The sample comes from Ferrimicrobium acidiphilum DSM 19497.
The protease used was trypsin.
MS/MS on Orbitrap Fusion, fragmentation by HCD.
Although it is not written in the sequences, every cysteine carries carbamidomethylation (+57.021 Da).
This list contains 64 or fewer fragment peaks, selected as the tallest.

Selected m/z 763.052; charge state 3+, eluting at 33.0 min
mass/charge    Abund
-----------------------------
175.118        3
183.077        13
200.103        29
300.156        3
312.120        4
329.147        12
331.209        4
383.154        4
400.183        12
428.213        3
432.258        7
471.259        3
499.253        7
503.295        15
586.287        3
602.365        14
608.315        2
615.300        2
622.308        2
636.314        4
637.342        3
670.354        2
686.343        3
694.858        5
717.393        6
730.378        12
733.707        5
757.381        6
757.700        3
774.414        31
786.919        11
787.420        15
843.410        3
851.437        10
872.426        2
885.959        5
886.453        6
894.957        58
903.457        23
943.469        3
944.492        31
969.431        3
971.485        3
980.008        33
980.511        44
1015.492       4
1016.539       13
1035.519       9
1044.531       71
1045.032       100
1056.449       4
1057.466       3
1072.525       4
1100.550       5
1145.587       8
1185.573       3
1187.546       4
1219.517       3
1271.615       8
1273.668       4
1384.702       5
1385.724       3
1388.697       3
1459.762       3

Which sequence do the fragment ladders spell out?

The precursor ion (m/z 763.052, charge 3+) has a neutral mass of 2286.134 Da.

The y series goes from the C-terminus, and its starting value is water plus a proton (19.018):
y1 175.118: +156.100 = R
y 331.209: +156.091 = possibly R, or G + V
y 432.258: +101.049 = T
y 503.295: +71.037 = A
y 602.365: +99.070 = V
y 717.393: +115.028 = D
y 774.414: +57.021 = G
y 903.457: +129.043 = E
y 1016.539: +113.082 = L/I
y 1145.587: +129.048 = possibly E
y 1273.668: +128.081 = K
y 1388.697: +115.029 = D
How far from the last y ion to MH+? 898.44 = a stretch that the mass alone does not identify

b ions, from the N-terminus, starting at a proton (1.007):
b2 200.103: +199.096 = possibly A + Q
b3 329.147: +129.044 = E
b4 400.183: +71.036 = A
b5 499.253: +99.070 = V
b6 586.287: +87.034 = S
b 1271.615: +685.328 = a stretch that the mass alone does not identify
b 1384.702: +113.087 = L/I

Joining the ladders at b 586.287 and y 1388.697: 313.16 = a stretch that the mass alone does not identify

Together the steps give {199.096}EAVS{313.16}DK{129.048}LEGDVAT{156.091}R, with each open stretch written as its mass. Each L may be isoleucine.

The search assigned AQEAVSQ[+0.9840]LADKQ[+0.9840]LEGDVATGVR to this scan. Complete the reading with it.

The gap of 199.096 is AQ, calculated 199.096.
The gap of 313.16 is Q[+0.9840]LA, calculated 313.164.
The gap of 129.048 is Q[+0.9840], calculated 129.043.
The gap of 156.091 is GV, calculated 156.090.
The peptide's calculated mass is 2286.134 Da.

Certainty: 98%
What each peak is: 175.118 (y1) | 183.077 (b2-NH3) | 200.103 (b2) | 300.156 (int. EAV) | 312.120 (b3-NH3) | 329.147 (b3) | 331.209 (y3) | 383.154 (b4-NH3) | 400.183 (b4) | 428.213 (int. QEAV) | 432.258 (y4) | 471.259 (a5) | 499.253 (b5) | 503.295 (y5) | 586.287 (b6) | 602.365 (y6) | 636.314 (b12++) | 637.342 (y12++) | 686.343 (y13-NH3++) | 694.858 (y13++) | 717.393 (y7) | 730.378 (y14++) | 757.381 (b14++) | 774.414 (y8) | 786.919 (y15++) | 787.420 (y15++ M+1) | 843.410 (b16++) | 851.437 (y16++) | 885.959 (y17-H2O++) | 886.453 (y17-NH3++) | 894.957 (y17++) | 903.457 (y9) | 944.492 (y18++) | 971.485 (y19-NH3++) | 980.008 (y19++) | 980.511 (y19++ M+1) | 1016.539 (y10) | 1035.519 (y20-H2O++) | 1044.531 (y20++) | 1045.032 (y20++ M+1) | 1145.587 (y11) | 1271.615 (b12) | 1273.668 (y12) | 1384.702 (b13) | 1388.697 (y13) | 1459.762 (y14)